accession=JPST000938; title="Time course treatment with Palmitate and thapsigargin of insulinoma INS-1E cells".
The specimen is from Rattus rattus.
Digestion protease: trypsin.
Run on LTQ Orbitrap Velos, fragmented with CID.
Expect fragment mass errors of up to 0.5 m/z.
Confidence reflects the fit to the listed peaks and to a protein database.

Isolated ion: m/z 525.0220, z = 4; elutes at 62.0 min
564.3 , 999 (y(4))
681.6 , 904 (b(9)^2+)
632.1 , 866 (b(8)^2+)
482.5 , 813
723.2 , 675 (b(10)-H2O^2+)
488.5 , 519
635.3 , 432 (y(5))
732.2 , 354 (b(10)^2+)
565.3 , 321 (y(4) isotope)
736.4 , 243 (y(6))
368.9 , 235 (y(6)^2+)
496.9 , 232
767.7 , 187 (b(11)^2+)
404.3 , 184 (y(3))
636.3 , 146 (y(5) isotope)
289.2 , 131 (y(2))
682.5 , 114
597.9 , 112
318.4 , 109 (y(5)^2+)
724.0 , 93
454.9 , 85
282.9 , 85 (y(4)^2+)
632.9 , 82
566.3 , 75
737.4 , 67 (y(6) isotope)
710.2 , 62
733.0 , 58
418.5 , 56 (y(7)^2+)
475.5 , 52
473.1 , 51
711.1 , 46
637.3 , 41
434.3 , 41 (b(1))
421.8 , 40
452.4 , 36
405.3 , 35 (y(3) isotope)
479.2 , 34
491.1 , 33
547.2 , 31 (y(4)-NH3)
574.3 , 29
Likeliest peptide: (+304.21)-EVFRLPTDVTAC(+57.02)DNR
Certainty: 0.99
PTMs: an iTRAQ 8-plex tag on the N-terminus and carbamidomethylation on C12
Theoretical neutral mass: 2096.0627 Da
Matched intensity: 70%
Bond coverage: 7 of 14
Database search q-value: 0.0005
Source protein: NudC domain-containing protein 1 (Nudcd1, A0A9K3Y8F7)
Position in protein: 99-113
Measured neutral mass: 2096.059 Da